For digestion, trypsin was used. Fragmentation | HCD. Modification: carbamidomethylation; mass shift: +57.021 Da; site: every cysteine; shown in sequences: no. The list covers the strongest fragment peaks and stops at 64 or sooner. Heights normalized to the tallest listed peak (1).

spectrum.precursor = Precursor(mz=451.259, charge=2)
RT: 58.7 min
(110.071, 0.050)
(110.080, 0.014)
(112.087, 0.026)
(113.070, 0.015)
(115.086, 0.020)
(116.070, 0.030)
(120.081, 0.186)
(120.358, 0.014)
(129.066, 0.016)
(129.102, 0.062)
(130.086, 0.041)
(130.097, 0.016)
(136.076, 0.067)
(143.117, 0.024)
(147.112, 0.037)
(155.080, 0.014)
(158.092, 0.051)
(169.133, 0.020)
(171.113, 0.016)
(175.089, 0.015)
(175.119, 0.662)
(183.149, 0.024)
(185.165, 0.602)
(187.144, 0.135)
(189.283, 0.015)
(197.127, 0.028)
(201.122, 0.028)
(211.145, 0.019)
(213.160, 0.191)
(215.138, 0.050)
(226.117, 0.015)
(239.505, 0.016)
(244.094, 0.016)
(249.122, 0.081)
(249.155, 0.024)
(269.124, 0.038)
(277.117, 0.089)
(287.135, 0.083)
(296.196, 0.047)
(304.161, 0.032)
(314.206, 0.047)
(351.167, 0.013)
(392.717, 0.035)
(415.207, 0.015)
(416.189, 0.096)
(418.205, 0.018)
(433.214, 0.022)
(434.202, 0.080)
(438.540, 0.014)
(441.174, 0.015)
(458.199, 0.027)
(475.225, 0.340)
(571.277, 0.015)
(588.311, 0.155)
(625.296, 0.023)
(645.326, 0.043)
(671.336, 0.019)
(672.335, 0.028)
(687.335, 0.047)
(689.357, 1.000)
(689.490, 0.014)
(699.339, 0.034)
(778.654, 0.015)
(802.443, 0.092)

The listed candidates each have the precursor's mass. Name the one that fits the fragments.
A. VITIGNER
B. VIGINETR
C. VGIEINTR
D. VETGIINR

Best fit: A

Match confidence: near certain, 99%
Ion assignments:
immonium R-NH3: 112.087
internal IG-CO: 143.117
y1-NH3: 158.092
internal IG: 171.113
y1: 175.119
a2: 185.165
internal IT-CO: 187.144
internal IT-H2O: 197.127
b2: 213.160
internal IT: 215.138
internal NE: 244.094
y2-NH3: 287.135
b3-H2O: 296.196
y2: 304.161
b3: 314.206
y7-H2O^2+: 392.717
y3: 418.205
y4-NH3: 458.199
y4: 475.225
y5-NH3: 571.277
y5: 588.311
y6-NH3: 672.335
y6: 689.357
y7: 802.443